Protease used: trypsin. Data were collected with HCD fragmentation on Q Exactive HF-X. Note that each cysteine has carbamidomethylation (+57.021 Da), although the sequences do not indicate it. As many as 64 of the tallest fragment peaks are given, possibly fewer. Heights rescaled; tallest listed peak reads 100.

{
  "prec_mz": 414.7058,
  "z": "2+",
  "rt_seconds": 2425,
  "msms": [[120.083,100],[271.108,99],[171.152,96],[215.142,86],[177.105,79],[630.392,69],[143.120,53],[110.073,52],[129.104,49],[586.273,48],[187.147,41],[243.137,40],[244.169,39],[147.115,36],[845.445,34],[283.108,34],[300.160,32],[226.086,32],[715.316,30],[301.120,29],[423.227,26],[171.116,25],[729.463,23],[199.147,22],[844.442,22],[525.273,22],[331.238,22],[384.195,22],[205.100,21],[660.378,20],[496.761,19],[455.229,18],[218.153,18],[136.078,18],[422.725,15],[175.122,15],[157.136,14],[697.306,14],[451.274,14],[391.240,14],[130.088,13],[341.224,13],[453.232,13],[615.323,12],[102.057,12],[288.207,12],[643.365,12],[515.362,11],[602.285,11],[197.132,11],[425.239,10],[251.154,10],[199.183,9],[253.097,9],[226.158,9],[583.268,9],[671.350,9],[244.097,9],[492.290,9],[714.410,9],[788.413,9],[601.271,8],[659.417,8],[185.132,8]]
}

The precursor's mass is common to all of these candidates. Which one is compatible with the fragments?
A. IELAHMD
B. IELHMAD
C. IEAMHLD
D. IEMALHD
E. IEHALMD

Best fit: D

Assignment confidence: 99%
Labelled peaks:
ion	m/z
imm. E	102.06
imm. H	110.07
a2	215.14
b2	243.14
y2-H2O	253.10
y2	271.11
y3	384.20
internal MALH	453.23
y4	455.23
y5	586.27
y6-H2O	697.31
y6	715.32